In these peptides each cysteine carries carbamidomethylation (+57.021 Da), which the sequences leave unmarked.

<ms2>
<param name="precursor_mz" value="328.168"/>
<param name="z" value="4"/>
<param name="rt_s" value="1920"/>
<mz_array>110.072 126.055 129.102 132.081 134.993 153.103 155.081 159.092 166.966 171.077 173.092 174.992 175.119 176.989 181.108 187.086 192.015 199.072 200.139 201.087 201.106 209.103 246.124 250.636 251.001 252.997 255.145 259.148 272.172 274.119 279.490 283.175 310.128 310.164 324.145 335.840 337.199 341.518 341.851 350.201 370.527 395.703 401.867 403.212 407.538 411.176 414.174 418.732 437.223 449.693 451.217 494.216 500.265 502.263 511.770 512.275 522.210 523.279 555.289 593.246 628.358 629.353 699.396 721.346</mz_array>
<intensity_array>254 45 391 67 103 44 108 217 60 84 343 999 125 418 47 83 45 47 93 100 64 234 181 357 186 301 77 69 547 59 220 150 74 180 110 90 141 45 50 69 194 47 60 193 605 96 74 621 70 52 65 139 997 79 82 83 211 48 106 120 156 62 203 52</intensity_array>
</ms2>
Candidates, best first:
1. AESWHAKPMPR: 0.99
Molecular formula: C58H88N18O15S
Explained intensity: 55%
Backbone bonds with an ion: 9 of 10
Protein: Transketolase-like protein 1 (TKTL1, P51854)
Taxon: Homo sapiens
Order taken from the database: A1-E2
Peak labels: H immonium = 110.072 | W immonium = 159.092 | a2 = 173.092 | y1 = 175.119 | internal-HA-CO = 181.108 | internal-AK = 200.139 | b2 = 201.087 | internal-HA = 209.103 | internal-SW-CO = 246.124 | y4(2+) = 250.636 | y2-NH3 = 255.145 | y2 = 272.172 | internal-SW = 274.119 | y7(3+) = 279.490 | internal-WH = 324.145 | internal-HAK = 337.199 | y8(3+) = 341.518 | y8(3+)+i = 341.851 | y6(2+) = 350.201 | y9(3+) = 370.527 | y3 = 403.212 | internal-SWH = 411.176 | y7(2+) = 418.732 | prec(3+) = 437.223 | y4 = 500.265 | y8(2+) = 511.770 | y8(2+)+i = 512.275 | internal-WHAK = 523.279 | y9(2+) = 555.289 | b5-H2O = 593.246 | y5 = 628.358 | y6 = 699.396

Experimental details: Source organism: Homo sapiens. The fragments were produced by HCD.